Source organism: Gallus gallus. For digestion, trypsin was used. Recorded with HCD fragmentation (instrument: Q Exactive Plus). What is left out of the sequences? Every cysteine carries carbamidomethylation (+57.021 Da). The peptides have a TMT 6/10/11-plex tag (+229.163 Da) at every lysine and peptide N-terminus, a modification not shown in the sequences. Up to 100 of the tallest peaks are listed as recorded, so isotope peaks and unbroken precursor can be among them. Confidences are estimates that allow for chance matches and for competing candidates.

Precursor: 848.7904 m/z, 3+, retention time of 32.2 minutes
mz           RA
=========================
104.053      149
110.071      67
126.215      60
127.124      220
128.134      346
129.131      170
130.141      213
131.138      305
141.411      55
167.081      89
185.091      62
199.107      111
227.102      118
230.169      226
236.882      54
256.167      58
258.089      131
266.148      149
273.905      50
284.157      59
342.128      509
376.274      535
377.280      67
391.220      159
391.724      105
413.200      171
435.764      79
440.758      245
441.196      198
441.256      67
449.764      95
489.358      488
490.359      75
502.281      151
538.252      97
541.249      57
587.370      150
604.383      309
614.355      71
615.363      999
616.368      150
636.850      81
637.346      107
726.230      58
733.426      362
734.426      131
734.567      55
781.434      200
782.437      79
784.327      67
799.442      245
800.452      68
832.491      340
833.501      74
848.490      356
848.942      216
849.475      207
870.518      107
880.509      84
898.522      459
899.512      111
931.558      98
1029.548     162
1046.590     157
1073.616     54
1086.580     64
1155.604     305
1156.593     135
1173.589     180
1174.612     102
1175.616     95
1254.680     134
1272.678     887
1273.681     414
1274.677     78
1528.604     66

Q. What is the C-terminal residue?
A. K, that is, lysine.

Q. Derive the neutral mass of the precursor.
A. Computed: 2543.349 Da. Method: (m/z − 1.00728) × 3.

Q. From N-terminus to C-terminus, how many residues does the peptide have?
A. Number of residues: 20.

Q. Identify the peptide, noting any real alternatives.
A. GQSLPSVMGSVPEDVVEDIK, probability 0.99

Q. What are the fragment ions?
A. 104.053 [imm M], 127.124 [tag reporter], 128.134 [tag reporter], 129.131 [tag reporter], 130.141 [tag reporter], 131.138 [tag reporter], 167.081 [int. PS-H2O], 185.091 [int. PS], 199.107 [int. PE-CO], 227.102 [int. PE], 230.169 [tag ion], 266.148 [int. PSV-H2O], 284.157 [int. PSV], 342.128 [int. PED], 376.274 [y(1)], 377.280 [y(1) isotope], 413.200 [int. SVPE], 441.196 [int. VPED], 489.358 [y(2)], 490.359 [y(2) isotope], 502.281 [b(3)], 587.370 [a(4)], 604.383 [y(3)], 615.363 [b(4)], 616.368 [b(4) isotope], 636.850 [y(9)++], 733.426 [y(4)], 734.426 [y(4) isotope], 781.434 [b(6)-H2O], 782.437 [b(6)-H2O isotope], 799.442 [b(6)], 800.452 [b(6) isotope], 832.491 [y(5)], 833.501 [y(5) isotope], 870.518 [a(7)], 880.509 [b(7)-H2O], 898.522 [b(7)], 931.558 [y(6)], 1029.548 [b(8)], 1046.590 [y(7)], 1086.580 [b(9)], 1155.604 [b(10)-H2O], 1156.593 [b(10)-NH3], 1254.680 [b(11)-H2O], 1272.678 [b(11)], 1273.681 [b(11) isotope], 1274.677 [b(11) 2nd isotope]

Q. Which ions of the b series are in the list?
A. b3, b4, b6, b7, b8, b9 and b11.

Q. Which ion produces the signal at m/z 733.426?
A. m/z 733.426 is identified as y(4), representing the last 4 residues (EDIK), charge 1+.

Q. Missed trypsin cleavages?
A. Zero missed sites.

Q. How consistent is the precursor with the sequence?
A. The m/z should be 848.7926 in theory, so the error is -2.5 ppm.